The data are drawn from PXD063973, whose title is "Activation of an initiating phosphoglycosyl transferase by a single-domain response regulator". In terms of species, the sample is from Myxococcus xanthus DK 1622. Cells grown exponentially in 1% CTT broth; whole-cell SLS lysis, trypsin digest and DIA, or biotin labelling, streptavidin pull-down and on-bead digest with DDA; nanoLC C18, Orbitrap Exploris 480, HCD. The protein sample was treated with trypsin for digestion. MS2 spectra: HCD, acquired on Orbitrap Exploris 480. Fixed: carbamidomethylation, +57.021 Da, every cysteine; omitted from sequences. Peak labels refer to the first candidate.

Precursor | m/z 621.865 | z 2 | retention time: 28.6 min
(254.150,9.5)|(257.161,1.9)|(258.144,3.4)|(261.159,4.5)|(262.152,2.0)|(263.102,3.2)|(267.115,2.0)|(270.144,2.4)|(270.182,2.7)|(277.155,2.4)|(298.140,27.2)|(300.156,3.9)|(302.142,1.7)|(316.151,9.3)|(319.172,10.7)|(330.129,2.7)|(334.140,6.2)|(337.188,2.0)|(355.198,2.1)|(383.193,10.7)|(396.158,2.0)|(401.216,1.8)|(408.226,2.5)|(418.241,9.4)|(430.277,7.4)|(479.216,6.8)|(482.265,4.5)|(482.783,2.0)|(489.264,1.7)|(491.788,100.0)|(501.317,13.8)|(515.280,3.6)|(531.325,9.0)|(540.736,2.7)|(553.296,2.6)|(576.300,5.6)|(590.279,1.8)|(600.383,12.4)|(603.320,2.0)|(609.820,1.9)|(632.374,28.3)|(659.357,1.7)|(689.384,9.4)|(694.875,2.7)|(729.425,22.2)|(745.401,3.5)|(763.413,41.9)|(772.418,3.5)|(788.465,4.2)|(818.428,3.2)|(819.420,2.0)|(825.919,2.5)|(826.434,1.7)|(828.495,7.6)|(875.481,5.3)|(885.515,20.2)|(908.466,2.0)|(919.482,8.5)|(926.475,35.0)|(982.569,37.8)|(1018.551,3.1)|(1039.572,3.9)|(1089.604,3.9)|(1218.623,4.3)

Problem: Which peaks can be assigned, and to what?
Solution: y4 = 430.277, y5 = 501.317, y6 = 600.383, y7 = 729.425, y8 = 828.495, y9 = 885.515, y10 = 982.569, y10++ = 491.788, b2 = 261.159, y2-NH3 = 257.161, y10-H2O++ = 482.783, int. PGV = 254.150, int. EVA = 300.156, int. PGVE = 383.193, int. PGVEV = 482.265, int. PGVEVA = 553.296

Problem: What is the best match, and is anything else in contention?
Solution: {"FIPGVEVAGVVR": "99%"}

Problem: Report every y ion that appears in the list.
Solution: y4, y5, y6, y7, y8, y9 and y10.